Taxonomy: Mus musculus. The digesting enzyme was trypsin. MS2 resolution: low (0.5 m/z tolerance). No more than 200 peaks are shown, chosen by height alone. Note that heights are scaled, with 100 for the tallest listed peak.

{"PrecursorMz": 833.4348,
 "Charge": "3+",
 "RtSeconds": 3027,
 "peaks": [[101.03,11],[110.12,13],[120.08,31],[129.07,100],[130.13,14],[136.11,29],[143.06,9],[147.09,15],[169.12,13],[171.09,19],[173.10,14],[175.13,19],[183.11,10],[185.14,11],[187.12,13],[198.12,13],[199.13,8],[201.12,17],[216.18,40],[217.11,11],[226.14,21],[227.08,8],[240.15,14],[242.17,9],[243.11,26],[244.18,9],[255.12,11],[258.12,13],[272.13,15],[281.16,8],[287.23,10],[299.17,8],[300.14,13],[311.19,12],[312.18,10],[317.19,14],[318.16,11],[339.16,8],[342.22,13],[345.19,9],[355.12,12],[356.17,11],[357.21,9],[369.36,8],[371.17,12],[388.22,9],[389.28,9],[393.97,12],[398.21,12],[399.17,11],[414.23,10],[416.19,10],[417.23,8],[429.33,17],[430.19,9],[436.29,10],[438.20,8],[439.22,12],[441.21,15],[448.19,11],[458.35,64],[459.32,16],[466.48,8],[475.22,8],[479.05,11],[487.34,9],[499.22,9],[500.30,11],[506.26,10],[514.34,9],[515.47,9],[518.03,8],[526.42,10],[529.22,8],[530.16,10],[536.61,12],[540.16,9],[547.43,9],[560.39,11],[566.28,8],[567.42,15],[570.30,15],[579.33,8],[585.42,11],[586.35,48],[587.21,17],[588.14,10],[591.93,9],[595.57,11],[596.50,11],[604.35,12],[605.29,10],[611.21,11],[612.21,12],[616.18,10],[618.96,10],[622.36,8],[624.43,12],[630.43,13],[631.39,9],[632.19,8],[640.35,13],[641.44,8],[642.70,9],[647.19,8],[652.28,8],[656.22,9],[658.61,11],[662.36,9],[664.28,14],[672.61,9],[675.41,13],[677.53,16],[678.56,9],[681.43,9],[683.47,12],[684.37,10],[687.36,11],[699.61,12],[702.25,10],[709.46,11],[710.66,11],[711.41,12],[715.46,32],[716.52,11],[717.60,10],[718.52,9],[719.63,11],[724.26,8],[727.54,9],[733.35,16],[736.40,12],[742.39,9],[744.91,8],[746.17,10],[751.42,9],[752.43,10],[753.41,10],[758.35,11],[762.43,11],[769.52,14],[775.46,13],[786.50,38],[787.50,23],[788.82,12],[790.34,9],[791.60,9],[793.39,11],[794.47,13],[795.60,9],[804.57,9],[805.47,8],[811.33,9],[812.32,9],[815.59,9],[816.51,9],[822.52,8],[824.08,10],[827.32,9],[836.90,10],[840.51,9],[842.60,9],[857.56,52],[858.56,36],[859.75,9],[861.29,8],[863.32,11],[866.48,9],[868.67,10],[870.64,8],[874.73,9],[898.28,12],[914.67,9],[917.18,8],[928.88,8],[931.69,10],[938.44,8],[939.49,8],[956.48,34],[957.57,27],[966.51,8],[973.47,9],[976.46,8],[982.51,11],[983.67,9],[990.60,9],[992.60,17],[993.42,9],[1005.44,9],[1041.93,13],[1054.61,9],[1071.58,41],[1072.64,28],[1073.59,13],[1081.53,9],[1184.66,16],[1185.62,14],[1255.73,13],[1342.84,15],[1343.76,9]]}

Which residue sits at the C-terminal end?
The residue is arginine (R).

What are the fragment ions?
458.35 → y4
857.56 → y8
586.35 → y5
1071.58 → y10
216.18 → b2
786.50 → y7
858.56 → y8 isotope
956.48 → y9
715.46 → y6
120.08 → imm(F)
136.11 → imm(Y)
1072.64 → y10 isotope
957.57 → y9 isotope
787.50 → y7 isotope
175.13 → y1
587.21 → y5 isotope
459.32 → y4 isotope
1184.66 → y11
1342.84 → y13
317.19 → b3
1185.62 → y11 isotope
1255.73 → y12
198.12 → b2-18
604.35 → b6
716.52 → y6 isotope
416.19 → b4
874.73 → y16^2
1343.76 → y13 isotope
751.42 → b7
299.17 → b3-18
622.36 → b11^2

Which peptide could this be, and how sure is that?
SKTVTSFYNQSAIDVAAEKPSVR
Assignment confidence: firm

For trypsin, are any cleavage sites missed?
Yes, 1: after K2.

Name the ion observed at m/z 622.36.
That's b11^2 at m/z 622.36, in other words the first 11 residues (SKTVTSFYNQS), charge 2+.